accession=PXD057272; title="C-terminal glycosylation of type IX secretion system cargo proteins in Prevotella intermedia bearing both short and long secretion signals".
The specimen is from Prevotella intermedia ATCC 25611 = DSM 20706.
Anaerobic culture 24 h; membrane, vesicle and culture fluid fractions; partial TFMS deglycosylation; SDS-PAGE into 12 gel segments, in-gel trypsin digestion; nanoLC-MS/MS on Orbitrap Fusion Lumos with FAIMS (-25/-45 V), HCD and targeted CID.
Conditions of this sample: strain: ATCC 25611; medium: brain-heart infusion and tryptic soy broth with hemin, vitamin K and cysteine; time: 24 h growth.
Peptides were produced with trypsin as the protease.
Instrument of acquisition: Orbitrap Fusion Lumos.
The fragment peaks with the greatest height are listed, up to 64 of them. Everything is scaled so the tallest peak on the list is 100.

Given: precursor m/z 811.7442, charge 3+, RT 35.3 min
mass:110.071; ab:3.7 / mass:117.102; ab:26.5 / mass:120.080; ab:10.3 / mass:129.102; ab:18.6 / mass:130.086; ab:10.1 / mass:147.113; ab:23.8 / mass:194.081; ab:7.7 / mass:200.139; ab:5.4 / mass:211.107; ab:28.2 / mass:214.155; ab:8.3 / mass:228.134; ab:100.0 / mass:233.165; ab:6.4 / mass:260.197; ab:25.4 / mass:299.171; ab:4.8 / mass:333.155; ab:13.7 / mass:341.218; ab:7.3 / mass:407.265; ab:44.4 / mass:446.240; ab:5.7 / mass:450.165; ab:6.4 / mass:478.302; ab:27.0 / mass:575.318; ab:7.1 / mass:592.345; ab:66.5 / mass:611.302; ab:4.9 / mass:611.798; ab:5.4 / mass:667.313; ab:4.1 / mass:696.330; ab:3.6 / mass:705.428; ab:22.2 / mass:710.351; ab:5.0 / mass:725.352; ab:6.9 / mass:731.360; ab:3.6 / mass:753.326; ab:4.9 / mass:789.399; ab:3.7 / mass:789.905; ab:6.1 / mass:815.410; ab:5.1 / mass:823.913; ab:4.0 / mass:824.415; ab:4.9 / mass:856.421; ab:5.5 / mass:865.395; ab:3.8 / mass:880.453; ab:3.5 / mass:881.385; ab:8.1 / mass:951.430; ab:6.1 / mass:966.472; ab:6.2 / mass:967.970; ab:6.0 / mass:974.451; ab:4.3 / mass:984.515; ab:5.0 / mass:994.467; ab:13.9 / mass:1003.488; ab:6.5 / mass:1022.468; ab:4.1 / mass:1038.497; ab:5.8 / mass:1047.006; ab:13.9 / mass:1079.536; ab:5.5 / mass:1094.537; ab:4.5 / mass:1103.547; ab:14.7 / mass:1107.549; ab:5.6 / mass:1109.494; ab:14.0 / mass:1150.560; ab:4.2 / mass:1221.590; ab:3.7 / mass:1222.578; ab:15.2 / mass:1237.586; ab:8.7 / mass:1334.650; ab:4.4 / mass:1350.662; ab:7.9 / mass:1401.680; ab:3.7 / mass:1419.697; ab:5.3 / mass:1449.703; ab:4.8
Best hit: VQISAGHDREQLDKC(triox)INAFIK
Assignment confidence: high, 90%
Modifications: trioxidation on C15 | Error: -0.4 ppm | Protein: 2-amino-3-ketobutyrate coenzyme A ligase (kbl, A0A2G9II59) | Precursor neutral mass: 2432.211 Da | Residues the ladder does not order: V1-Q2, G6-Q11, L12-D13
Annotated peaks: b2 (228.134); y5 (592.345); y3 (407.265); b2-NH3 (211.107); y4 (478.302); y2 (260.197); y1 (147.113); y6 (705.428); y1-H2O (129.102); y19²⁺ (1103.547); y18²⁺ (1047.006); internal NAF (333.155); Imm-F (120.080); y1-NH3 (130.086); b3 (341.218); y5-NH3 (575.318); b13²⁺ (725.352); y17²⁺ (1003.488); internal C(triox)INA (450.165); b14²⁺ iso1 (789.905); y16²⁺ (967.970); y18-NH3²⁺ (1038.497); internal INAF (446.240); y7 (856.421); b11²⁺ iso1 (611.798); a2 (200.139); y8 (984.515); b11²⁺ (611.302); b13 (1449.703); internal INA (299.171); y19-H2O²⁺ (1094.537); b11 (1221.590); b14²⁺ (789.399); Imm-H (110.071)